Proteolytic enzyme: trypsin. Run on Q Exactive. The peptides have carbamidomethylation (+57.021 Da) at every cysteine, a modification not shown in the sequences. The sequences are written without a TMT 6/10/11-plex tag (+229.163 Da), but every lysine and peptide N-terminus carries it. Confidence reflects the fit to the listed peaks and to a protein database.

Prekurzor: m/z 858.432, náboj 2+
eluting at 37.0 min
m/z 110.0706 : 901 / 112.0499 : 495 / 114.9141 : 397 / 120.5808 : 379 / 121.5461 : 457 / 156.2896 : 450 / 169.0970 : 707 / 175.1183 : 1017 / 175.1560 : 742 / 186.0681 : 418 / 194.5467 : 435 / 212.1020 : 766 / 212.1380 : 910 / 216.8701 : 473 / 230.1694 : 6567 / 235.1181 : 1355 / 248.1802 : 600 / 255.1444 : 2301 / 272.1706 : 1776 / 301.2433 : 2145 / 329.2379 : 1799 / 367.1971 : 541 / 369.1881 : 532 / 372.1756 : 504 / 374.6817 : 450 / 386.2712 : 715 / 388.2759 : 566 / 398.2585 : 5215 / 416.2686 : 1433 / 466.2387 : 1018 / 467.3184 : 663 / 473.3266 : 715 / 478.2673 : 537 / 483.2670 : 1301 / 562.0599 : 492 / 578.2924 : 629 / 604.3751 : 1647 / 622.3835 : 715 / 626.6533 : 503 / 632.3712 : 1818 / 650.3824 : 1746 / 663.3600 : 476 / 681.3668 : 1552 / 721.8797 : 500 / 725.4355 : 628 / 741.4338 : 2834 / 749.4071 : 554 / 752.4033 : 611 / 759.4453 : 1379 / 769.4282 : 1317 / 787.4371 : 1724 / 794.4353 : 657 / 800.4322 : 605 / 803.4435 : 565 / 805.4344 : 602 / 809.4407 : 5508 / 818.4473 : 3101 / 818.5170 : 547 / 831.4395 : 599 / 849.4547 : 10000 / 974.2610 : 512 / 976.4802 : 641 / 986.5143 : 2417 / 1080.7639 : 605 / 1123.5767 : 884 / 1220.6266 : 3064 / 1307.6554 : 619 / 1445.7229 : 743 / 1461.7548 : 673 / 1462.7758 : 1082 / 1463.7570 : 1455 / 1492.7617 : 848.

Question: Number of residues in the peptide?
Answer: 13 residues.

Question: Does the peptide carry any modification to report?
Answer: Yes, record phosphorylation on S2.

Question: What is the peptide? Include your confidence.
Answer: VS(ph)PHHPAPTPNPR, 0.99

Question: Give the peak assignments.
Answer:
mz,ion
110.0706,H immonium
169.0970,internal PA
175.1183,y1
212.1020,internal PN
230.1694,cleaved tag
235.1181,internal PH
255.1444,y2-NH3
272.1706,y2
301.2433,a1
329.2379,b1
367.1971,internal PAPT
369.1881,y3-NH3
372.1756,internal PHH
398.2585,b2-H3PO4
466.2387,y4-NH3
483.2670,y4
578.2924,internal PAPTPN
632.3712,b4-H3PO4
663.3600,y6-H2O
681.3668,y6
752.4033,y7
769.4282,b5-H3PO4
809.4407,prec-H3PO4(2+)
831.4395,y8-H2O
849.4547,y8
986.5143,y9
1123.5767,y10
1220.6266,y11

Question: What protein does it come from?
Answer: Runt-related transcription factor 1 (RUNX1, Q01196), residues 211 to 223.

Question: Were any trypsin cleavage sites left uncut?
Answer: The peptide contains none.

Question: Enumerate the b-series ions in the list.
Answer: b1.

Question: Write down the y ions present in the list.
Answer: y1, y2, y4, y6, y7, y8, y9, y10 and y11.